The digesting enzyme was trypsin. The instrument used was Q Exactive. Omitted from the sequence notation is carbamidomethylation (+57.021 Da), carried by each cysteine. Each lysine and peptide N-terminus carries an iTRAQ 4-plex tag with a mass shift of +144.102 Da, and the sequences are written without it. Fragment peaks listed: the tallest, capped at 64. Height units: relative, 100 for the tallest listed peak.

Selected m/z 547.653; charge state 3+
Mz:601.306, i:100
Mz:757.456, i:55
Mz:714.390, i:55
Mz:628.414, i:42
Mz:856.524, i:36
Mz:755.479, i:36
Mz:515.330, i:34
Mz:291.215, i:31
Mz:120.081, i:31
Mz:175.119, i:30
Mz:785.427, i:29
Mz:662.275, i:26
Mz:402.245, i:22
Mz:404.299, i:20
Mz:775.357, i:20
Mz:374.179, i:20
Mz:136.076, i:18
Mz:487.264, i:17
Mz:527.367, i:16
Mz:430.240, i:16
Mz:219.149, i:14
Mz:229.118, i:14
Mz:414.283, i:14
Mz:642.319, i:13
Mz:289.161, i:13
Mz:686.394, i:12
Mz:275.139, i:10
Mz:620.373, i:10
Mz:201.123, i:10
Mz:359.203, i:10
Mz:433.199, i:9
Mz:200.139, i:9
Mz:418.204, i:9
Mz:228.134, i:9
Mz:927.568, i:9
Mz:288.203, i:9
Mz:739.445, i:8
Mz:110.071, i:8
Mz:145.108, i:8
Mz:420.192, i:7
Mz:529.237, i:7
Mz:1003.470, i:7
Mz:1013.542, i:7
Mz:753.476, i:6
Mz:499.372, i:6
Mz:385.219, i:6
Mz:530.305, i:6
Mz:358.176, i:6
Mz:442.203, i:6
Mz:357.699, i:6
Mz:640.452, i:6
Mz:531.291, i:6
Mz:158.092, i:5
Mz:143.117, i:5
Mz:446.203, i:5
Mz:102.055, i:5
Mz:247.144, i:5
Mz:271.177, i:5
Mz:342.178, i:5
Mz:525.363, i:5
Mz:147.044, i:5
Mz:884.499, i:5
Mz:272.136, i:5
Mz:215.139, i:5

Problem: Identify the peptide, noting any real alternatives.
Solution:
1. NDLNLAVELLNLR - 99%

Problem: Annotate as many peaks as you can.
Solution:
102.055	immonium E
145.108	cleaved tag
158.092	y1-NH3
175.119	y1
200.139	int. LN-CO
201.123	int. DL-CO
228.134	int. LN
229.118	int. DL
271.177	y2-NH3
288.203	y2
374.179	b2
385.219	y3-NH3
402.245	y3
487.264	b3
515.330	y4
601.306	b4
628.414	y5
686.394	a5
714.390	b5
739.445	y6-H2O
757.456	y6
785.427	b6
856.524	y7
884.499	b7
927.568	y8
1013.542	b8

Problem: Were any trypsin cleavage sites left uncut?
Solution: No site was missed.

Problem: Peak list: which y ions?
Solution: y1, y2, y3, y4, y5, y6, y7 and y8.

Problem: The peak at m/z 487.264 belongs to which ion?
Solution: m/z 487.264, ion b3, the first 3 residues (NDL), charge 1+.